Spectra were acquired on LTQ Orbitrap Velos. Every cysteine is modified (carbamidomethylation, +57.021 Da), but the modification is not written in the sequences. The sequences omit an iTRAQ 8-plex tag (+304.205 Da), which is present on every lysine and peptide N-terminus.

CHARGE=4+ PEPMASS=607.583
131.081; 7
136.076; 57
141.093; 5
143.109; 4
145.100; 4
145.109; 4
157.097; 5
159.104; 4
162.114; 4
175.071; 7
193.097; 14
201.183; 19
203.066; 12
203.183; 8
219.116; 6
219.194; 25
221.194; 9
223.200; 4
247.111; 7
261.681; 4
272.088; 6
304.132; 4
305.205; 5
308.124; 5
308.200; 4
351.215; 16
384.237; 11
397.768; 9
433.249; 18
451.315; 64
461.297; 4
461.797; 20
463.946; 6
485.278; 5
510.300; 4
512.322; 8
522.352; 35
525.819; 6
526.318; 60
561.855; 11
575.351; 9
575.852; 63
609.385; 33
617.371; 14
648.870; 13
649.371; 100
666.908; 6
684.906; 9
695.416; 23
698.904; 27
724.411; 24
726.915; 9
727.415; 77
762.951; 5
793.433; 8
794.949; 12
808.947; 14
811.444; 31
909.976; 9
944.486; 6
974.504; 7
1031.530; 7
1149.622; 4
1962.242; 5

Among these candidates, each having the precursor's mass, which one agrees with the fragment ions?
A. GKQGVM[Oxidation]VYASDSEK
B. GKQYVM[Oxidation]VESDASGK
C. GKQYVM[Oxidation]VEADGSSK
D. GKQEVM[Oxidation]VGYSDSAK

Choice D (GKQEVM[Oxidation]VGYSDSAK). b and y ions matched: 3 for A, 3 for B, 3 for C and 17 for D.

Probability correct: 99%
Assigned peaks:
451.315 → y1
522.352 → y2
261.681 → y2(2+)
609.385 → y3
724.411 → y4
811.444 → y5
974.504 → y6
1031.530 → y7
397.768 → b2(2+)
461.797 → b3(2+)
526.318 → b4(2+)
575.852 → b5(2+)
649.371 → b6(2+)
698.904 → b7(2+)
727.415 → b8(2+)
808.947 → b9(2+)
909.976 → b11(2+)
793.433 → y5-H2O
944.486 → b12-H2O(2+)
157.097 → internal VG
175.071 → internal SD-CO
203.066 → internal SD
219.116 → internal VM[Oxidation]-CO
247.111 → internal VM[Oxidation]
304.132 → internal M[Oxidation]VG
308.124 → internal GYS
136.076 → Y immonium